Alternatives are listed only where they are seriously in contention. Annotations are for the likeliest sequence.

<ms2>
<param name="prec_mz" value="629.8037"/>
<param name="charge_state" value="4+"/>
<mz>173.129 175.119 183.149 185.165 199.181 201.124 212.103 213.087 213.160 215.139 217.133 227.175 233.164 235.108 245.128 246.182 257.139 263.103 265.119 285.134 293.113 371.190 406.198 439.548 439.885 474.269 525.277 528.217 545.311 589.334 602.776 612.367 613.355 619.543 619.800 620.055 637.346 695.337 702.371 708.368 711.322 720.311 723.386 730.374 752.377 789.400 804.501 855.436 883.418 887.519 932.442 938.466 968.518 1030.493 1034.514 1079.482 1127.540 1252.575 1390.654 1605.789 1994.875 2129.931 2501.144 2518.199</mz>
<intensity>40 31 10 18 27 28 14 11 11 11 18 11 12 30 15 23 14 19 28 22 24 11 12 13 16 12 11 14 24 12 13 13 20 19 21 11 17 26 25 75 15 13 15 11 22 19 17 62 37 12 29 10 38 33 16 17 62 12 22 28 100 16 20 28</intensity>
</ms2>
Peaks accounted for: 1994.875: b15, 1127.540: y9, 883.418: y7, 1030.493: y8, 695.337: b10++, 246.182: y2, 752.377: y6, 285.134: b2, 1079.482: b16++, 637.346: y5, 257.139: a2, 528.217: b4, 602.776: b9++
Best candidate: HFNEYRDELK(cam)PFMDDYLVK [70%]

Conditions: The sample was sourced from Danio rerio. The sample: material: regenerating mandible tissue. Enzyme used for proteolysis: trypsin. Mass spectrometer used: Q Exactive HF. Where isotope peaks gave a fragment's charge, it was converted to its singly charged m/z.